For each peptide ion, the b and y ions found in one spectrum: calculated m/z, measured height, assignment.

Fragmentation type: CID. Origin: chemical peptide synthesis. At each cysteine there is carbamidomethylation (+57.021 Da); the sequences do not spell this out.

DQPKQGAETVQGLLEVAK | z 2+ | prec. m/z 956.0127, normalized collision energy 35
317.218 / 1.5 [y3]
341.146 / 0.3 [b3]
446.261 / 3.0 [y4]
469.241 / 0.6 [b4]
478.228 / 0.2 [b9^2]
529.316 / 0.2 [y10^2]
559.345 / 3.1 [y5]
591.791 / 0.1 [b11^2]
597.299 / 4.3 [b5]
620.302 / 0.6 [b12^2]
629.356 / 0.3 [y12^2]
654.321 / 1.0 [b6]
672.429 / 1.1 [y6]
676.844 / 1.5 [b13^2]
721.896 / 1.4 [y14^2]
725.358 / 1.3 [b7]
729.451 / 7.1 [y7]
733.386 / 1.0 [b14^2]
785.944 / 6.7 [y15^2]
797.907 / 1.1 [b15^2]
834.470 / 100.0 [y16^2]
847.441 / 2.1 [b16^2]
854.400 / 1.5 [b8]
857.509 / 5.7 [y8]
882.960 / 2.0 [b17^2]
898.499 / 20.0 [y17^2]
1054.516 / 2.1 [b10]
1057.625 / 7.9 [y10]
1182.575 / 2.2 [b11]
1186.668 / 6.3 [y11]
1239.596 / 0.6 [b12]
1257.705 / 3.3 [y12]
1314.726 / 18.2 [y13]
1352.680 / 2.3 [b13]
1442.785 / 6.9 [y14]
1465.765 / 1.6 [b14]
1570.880 / 1.1 [y15]
1594.807 / 1.7 [b15]
1667.933 / 1.6 [y16]
1693.875 / 1.0 [b16]
1764.913 / 0.5 [b17]

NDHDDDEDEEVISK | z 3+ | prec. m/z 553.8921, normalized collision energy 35
174.118 / 1.0 [y3^2]
184.072 / 1.9 [b3^2]
230.077 / 5.9 [b2]
234.145 / 40.2 [y2]
288.174 / 42.2 [y5^2]
299.099 / 1.6 [b5^2]
347.229 / 43.3 [y3]
352.695 / 18.3 [y6^2]
367.136 / 2.7 [b3]
410.208 / 49.9 [y7^2]
421.133 / 60.6 [b7^2]
446.297 / 82.1 [y4]
478.647 / 98.8 [b8^2]
482.163 / 10.5 [b4]
532.243 / 42.8 [y9^2]
543.168 / 73.4 [b9^2]
575.340 / 73.1 [y5]
589.757 / 18.2 [y10^2]
597.190 / 8.9 [b5]
607.689 / 65.3 [b10^2]
647.270 / 6.8 [y11^2]
657.224 / 93.8 [b11^2]
704.383 / 81.4 [y6]
712.217 / 38.0 [b6]
713.766 / 45.8 [b12^2]
715.799 / 16.7 [y12^2]
757.282 / 48.5 [b13^2]
773.313 / 22.0 [y13^2]
819.409 / 100.0 [y7]
841.259 / 28.1 [b7]
948.452 / 4.0 [y8]
956.286 / 18.8 [b8]
1063.479 / 0.5 [y9]
1085.329 / 3.9 [b9]
1214.372 / 3.2 [b10]
1313.440 / 7.2 [b11]

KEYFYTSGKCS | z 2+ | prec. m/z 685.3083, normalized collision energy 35
258.145 / 10.0 [b2]
266.081 / 31.6 [y2]
320.142 / 0.1 [y6^2]
394.175 / 4.9 [y3]
421.208 / 13.4 [b3]
451.197 / 11.1 [y4]
475.208 / 0.2 [y8^2]
538.229 / 28.4 [y5]
552.772 / 3.5 [b9^2]
556.740 / 1.3 [y9^2]
568.277 / 21.1 [b4]
621.261 / 6.1 [y10^2]
632.787 / 100.0 [b10^2]
639.277 / 45.9 [y6]
731.340 / 26.2 [b5]
802.340 / 38.4 [y7]
832.388 / 19.6 [b6]
919.420 / 14.0 [b7]
949.408 / 22.5 [y8]
976.441 / 11.9 [b8]
1104.536 / 72.6 [b9]
1112.472 / 38.8 [y9]
1241.514 / 33.0 [y10]
1264.567 / 0.2 [b10]